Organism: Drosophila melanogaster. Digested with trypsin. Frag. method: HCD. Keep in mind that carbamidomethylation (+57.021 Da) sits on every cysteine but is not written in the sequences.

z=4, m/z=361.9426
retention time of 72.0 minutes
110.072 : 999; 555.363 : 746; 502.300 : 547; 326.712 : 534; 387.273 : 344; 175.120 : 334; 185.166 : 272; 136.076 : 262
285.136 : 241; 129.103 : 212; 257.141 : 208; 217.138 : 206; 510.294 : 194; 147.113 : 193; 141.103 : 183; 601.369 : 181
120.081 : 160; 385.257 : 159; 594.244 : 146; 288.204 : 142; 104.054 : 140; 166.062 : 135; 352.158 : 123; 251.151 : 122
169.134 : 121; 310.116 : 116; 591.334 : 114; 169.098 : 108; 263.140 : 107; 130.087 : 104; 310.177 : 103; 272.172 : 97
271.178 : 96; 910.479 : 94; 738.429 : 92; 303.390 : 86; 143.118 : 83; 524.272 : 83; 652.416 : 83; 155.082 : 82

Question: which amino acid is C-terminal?
It is arginine (R).

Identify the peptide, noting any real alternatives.
  IHFHGDHVDVLR, probability 0.99

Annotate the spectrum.
175.120: y1
288.204: y2
387.273: y3
502.300: y4
601.369: y5
738.429: y6
910.479: y8
524.272: y9^2
251.151: b2
271.178: y2-NH3
310.116: internal-HGD
110.072: imm H
120.081: imm F